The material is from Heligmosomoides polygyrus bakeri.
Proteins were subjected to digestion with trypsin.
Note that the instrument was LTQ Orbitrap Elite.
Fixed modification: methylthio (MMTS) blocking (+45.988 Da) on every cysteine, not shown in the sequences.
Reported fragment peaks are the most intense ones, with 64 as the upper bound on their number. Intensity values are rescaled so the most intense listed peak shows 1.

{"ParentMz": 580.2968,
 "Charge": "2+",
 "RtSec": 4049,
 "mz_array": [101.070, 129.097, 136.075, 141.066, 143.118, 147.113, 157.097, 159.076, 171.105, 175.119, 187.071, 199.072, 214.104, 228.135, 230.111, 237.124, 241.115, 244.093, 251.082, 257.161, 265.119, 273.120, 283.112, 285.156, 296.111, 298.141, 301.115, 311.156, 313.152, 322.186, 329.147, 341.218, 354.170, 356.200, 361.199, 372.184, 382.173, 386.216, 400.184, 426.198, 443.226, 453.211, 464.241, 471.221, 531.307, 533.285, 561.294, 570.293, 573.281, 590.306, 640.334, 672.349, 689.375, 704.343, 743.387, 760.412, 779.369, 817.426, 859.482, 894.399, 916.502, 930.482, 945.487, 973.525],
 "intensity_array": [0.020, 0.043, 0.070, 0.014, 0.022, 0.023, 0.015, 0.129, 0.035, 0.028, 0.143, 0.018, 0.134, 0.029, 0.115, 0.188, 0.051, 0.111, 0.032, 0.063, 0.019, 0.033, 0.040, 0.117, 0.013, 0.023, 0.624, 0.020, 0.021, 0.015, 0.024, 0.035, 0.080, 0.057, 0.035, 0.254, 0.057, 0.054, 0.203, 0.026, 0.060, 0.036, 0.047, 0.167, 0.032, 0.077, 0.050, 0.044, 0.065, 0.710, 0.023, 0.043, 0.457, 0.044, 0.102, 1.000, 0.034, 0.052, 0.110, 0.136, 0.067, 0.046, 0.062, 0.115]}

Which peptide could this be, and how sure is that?
DAGGVAVGFRPN
ID confidence: 0.99

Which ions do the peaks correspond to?
760.412 (y7+), 590.306 (y5+), 301.115 (b4+), 689.375 (y6+), 400.184 (b5+), 471.221 (b6+), 187.071 (b2+), 159.076 (a2+), 285.156 (int AGGV), 230.111 (y2+), 973.525 (y10+), 244.093 (b3+), 859.482 (y8+), 743.387 (y7-NH3+), 533.285 (y4+), 916.502 (y9+), 573.281 (y5-NH3+), 443.226 (a6+), 382.173 (b5-H2O+), 386.216 (y3+), 930.482 (b10+), 570.293 (b7+), 672.349 (y6-NH3+), 453.211 (b6-H2O+), 361.199 (int GFR), 273.120 (a4+), 228.135 (int GVA), 157.097 (int GV)

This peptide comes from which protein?
EGF-like domain-containing protein (HPBE_LOCUS12017, A0A183FUV5), residues 20 to 31.

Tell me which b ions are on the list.
b2, b3, b4, b5, b6, b7 and b10.

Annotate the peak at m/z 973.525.
Peak m/z 973.525 -> y10+: the last 10 residues (GGVAVGFRPN), charge 1+.